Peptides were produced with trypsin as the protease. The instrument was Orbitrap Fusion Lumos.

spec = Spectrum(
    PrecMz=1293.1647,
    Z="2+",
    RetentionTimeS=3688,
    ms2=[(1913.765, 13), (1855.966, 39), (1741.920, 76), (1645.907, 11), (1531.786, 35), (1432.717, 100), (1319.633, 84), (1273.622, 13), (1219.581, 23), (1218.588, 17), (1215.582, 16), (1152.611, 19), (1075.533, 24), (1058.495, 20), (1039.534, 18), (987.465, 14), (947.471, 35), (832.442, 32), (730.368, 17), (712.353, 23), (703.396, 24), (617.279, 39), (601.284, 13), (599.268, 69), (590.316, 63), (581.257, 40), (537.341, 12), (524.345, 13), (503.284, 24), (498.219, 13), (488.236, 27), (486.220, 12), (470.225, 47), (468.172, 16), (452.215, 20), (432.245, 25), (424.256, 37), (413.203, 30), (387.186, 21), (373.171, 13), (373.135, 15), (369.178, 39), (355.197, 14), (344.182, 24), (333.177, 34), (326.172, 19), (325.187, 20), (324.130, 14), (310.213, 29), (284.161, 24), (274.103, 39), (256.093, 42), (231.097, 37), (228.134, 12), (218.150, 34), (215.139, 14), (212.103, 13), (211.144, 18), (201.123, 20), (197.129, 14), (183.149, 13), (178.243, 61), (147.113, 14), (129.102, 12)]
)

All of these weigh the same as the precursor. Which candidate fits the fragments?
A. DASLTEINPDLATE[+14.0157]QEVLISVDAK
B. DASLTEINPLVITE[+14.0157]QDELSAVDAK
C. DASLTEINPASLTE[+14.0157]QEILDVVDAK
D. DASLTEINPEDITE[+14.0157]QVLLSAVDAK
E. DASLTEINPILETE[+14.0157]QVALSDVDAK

Best fit: B
The matched b and y ions number 11 for A, 21 for B, 11 for C, 14 for D and 12 for E.

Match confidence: probable, 90%
Identified fragments: 147.113 (y1), 218.150 (y2), 333.177 (y3), 432.245 (y4), 503.284 (y5), 590.316 (y6), 703.396 (y7), 832.442 (y8), 947.471 (y9), 1075.533 (y10), 1218.588 (y11), 1319.633 (y12), 1432.717 (y13), 1531.786 (y14), 1741.920 (y16), 1855.966 (y17), 274.103 (b3), 387.186 (b4), 488.236 (b5), 617.279 (b6), 730.368 (b7), 129.102 (y1-H2O), 201.123 (y2-NH3), 1058.495 (y10-NH3), 256.093 (b3-H2O), 369.178 (b4-H2O), 470.225 (b5-H2O), 599.268 (b6-H2O), 712.353 (b7-H2O), 183.149 (int. PL-CO), 197.129 (int. LT-H2O), 211.144 (int. PL), 212.103 (int. NP), 215.139 (int. LT), 228.134 (int. IN), 231.097 (int. TE), 310.213 (int. PLV), 325.187 (int. INP), 326.172 (int. LTE-H2O), 344.182 (int. LTE), 373.135 (int. QDE), 373.171 (int. TE[+14.0157]Q), 424.256 (int. NPLV), 486.220 (int. QDEL), 524.345 (int. PLVIT), 1219.581 (y11 13C)